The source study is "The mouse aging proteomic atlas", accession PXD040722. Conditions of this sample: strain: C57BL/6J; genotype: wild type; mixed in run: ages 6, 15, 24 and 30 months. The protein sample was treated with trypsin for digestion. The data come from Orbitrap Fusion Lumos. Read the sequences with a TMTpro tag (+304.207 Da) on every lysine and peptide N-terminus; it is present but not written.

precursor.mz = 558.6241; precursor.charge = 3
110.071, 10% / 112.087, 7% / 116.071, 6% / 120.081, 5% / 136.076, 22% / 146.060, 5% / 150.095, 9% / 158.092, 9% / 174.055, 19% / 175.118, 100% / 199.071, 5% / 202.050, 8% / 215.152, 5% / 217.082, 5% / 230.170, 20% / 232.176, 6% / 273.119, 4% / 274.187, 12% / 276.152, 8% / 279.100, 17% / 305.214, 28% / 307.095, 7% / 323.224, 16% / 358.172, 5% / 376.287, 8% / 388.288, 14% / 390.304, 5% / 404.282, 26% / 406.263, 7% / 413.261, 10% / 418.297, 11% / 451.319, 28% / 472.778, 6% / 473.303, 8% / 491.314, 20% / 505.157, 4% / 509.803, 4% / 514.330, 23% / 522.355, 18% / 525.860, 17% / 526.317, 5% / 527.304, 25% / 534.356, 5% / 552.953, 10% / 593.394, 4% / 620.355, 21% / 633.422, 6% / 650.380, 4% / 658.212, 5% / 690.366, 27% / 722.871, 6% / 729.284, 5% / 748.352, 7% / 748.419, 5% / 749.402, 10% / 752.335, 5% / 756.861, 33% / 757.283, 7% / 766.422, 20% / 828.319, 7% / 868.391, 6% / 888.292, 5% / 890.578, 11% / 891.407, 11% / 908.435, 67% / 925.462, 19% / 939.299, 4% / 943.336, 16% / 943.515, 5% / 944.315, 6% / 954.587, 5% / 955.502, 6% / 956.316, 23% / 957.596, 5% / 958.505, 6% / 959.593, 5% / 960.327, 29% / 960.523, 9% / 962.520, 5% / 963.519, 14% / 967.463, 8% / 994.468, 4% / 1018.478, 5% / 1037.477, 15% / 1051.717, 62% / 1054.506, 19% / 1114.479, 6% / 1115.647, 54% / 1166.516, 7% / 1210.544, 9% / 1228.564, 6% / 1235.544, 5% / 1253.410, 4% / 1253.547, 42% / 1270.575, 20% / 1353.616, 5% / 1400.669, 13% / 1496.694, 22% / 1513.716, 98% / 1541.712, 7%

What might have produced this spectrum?
VSEEW(+31.99)YNRVR (90%)

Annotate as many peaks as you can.
112.09 → imm. R-NH3
136.08 → imm. Y
158.09 → y1-NH3
175.12 → y1
274.19 → y2
305.21 → tag ion
376.29 → a1
404.28 → b1
413.26 → y3-NH3
473.30 → b2-H2O
491.31 → b2
526.32 → y4-H2O
527.30 → y4-NH3
620.36 → b3
690.37 → y5-NH3
749.40 → b4
908.44 → y6-NH3
925.46 → y6
967.46 → b5
1037.48 → y7-NH3
1054.51 → y7
1166.52 → y8-NH3
1253.55 → y9-NH3
1270.58 → y9
1400.67 → b8

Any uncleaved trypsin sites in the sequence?
The enzyme failed to cut after R8, giving a count of 1.

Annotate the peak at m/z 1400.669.
It is b8 at m/z 1400.669: the first 8 residues (VSEEWYNR), charge 1+.